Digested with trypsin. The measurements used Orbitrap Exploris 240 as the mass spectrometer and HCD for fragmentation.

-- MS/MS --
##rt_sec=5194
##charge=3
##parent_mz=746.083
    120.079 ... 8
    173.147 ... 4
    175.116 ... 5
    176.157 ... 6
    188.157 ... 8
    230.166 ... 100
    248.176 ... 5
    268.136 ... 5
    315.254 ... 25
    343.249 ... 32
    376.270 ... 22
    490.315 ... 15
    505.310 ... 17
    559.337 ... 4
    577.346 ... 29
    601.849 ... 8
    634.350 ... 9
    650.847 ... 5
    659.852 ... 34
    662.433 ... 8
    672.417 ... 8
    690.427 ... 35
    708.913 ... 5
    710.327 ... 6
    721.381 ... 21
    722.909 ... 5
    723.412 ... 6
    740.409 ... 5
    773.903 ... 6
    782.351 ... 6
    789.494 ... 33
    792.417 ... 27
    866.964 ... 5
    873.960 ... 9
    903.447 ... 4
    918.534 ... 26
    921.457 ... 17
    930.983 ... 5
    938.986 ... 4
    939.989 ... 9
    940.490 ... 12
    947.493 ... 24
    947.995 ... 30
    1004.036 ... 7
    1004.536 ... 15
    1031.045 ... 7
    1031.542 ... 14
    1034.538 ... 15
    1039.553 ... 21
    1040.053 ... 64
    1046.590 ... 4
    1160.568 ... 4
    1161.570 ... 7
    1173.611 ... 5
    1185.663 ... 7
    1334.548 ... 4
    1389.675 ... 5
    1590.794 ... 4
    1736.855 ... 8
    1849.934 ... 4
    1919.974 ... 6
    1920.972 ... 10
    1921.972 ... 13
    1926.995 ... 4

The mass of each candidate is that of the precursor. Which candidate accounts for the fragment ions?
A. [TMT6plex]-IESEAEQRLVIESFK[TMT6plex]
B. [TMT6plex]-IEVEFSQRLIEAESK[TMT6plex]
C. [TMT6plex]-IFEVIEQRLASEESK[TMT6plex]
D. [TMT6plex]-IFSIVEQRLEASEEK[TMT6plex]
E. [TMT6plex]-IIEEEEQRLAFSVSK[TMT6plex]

The answer is D.

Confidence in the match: 99%
Fragment annotation: y1 = 376.270, y2 = 505.310, y3 = 634.350, y4 = 721.381, y5 = 792.417, y6 = 921.457, y7 = 1034.538, y9^2 = 659.852, y11^2 = 773.903, y13^2 = 873.960, y14^2 = 947.493, b1 = 343.249, b2 = 490.315, b3 = 577.346, b4 = 690.427, b5 = 789.494, b6 = 918.534, b7 = 1046.590, b8^2 = 601.849, b10^2 = 722.909, b14^2 = 930.983, y6-18 = 903.447, y8-17 = 1173.611, y9-18^2 = 650.847, y14-17^2 = 938.986, b3-18 = 559.337, b4-18 = 672.417, b8-17 = 1185.663, a1 = 315.254, a4 = 662.433, p-17^3 = 740.409, imm F = 120.079, whole tag = 230.166, b10^2+i = 723.412, y14^2+i = 947.995